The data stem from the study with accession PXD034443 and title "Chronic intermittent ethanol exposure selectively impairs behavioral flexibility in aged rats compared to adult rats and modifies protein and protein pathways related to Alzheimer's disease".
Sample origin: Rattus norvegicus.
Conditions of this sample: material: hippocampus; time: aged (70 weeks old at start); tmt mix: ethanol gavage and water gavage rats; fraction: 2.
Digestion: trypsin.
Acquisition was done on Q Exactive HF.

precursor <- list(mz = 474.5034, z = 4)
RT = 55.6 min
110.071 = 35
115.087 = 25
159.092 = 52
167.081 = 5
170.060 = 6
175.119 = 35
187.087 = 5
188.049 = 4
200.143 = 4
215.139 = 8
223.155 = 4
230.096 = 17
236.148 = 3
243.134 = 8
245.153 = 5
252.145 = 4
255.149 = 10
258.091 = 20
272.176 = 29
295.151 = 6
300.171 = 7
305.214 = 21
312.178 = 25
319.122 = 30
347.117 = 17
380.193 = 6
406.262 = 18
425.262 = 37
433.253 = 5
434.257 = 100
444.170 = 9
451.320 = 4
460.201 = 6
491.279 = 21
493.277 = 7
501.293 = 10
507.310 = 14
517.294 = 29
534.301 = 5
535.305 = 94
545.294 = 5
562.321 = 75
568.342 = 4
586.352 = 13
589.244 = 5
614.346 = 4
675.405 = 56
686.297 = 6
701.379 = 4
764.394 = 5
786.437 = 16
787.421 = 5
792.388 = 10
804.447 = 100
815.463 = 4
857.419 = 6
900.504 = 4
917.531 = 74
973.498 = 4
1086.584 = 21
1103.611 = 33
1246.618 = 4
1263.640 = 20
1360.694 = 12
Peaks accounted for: 175.119 y1 +R, 312.178 y2 +H, 425.262 y3 +L, 562.321 y4 +H, 675.405 y5 +I, 804.447 y6 +E, 917.531 y7 +I, 1103.611 y8 +W, 1263.640 y9 +C[+57.0215], 1360.694 y10 +P, 434.257 b1 +[+304.2071]-E, 535.305 b2 +T, 792.388 b4 +PC[+57.0215], 295.151 y2-NH3, 545.294 y4-NH3, 786.437 y6-H2O, 787.421 y6-NH3, 900.504 y7-NH3, 1086.584 y8-NH3, 1246.618 y9-NH3, 517.294 b2-H2O, 614.346 b3-H2O, 406.262 a1, 507.310 a2, 764.394 a4, 215.139 int IE-CO, 230.096 int PC[+57.0215]-CO, 243.134 int IE, 258.091 int PC[+57.0215], 272.176 int WI-CO, 300.171 int WI, 319.122 int C[+57.0215]W-CO, 347.117 int C[+57.0215]W, 380.193 int EIH, 444.170 int PC[+57.0215]W, 460.201 int C[+57.0215]WI, 493.277 int IEIH, 501.293 int IHLH, 589.244 int C[+57.0215]WIE, 686.297 int PC[+57.0215]WIE, 110.071 immonium H, 159.092 immonium W, 305.214 whole tag
Plausible peptides:
1. [+304.2071]-ETPC[+57.0215]WIEIHLHR | 99%
Mods: a TMTpro tag on the N-terminus and carbamidomethylation on C4 | Elemental formula: C79[13C]7H132N22[15N]2O22S | Matched intensity: 88% | Backbone bonds with an ion: 11 of 11 | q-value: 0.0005 | Stretches of unproven order: none